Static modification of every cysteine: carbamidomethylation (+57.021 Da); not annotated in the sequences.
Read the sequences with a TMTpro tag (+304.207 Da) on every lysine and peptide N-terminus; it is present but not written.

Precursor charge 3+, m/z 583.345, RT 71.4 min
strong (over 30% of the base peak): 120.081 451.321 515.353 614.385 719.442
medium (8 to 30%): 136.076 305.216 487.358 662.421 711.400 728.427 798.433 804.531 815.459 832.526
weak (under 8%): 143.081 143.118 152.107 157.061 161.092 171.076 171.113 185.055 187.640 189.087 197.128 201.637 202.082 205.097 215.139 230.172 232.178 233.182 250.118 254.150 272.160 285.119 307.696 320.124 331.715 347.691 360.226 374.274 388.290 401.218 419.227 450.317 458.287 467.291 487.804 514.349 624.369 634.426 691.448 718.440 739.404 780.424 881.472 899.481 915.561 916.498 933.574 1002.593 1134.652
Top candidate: PIFGLTSNYK
Estimated confidence: 99%
Molecular formula: C70[13C]14H132N14[15N]4O21 | Calculated mass: 1747.0166 Da | Intensity explained: 87% | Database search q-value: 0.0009 | Protein's organism: Homo sapiens | Order not fixed by the main ion series: P1-I2
Peak annotations: 120.081 = Imm-F; 136.076 = Imm-Y; 143.118 = int GL-CO; 161.092 = int TS-CO; 171.076 = int TS-H2O; 171.113 = int GL; 189.087 = int TS; 197.128 = int LT-H2O; 202.082 = int SN; 205.097 = int FG; 215.139 = int LT; 254.150 = int GLT-H2O; 272.160 = int GLT; 305.216 = tag ion; 307.696 = y2²⁺; 374.274 = a1; 419.227 = int FGLT; 451.321 = y1; 487.358 = a2; 515.353 = b2; 614.385 = y2; 634.426 = a3; 662.421 = b3; 691.448 = a4; 711.400 = y3-NH3; 719.442 = b4; 728.427 = y3; 798.433 = y4-NH3; 804.531 = a5; 815.459 = y4; 832.526 = b5; 899.481 = y5-NH3; 915.561 = b6-H2O; 933.574 = b6; 1002.593 = b7-H2O; 1134.652 = b8

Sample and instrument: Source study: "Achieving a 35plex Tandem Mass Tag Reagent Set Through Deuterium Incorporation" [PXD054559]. Sample source (organism): Homo sapiens. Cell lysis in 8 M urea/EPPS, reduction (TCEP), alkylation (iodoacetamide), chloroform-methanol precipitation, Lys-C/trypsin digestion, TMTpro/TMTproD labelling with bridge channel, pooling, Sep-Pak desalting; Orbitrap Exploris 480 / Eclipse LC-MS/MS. Experimental condition: material: cells. Enzymatic digestion was performed using trypsin. Which fragmentation method? HCD.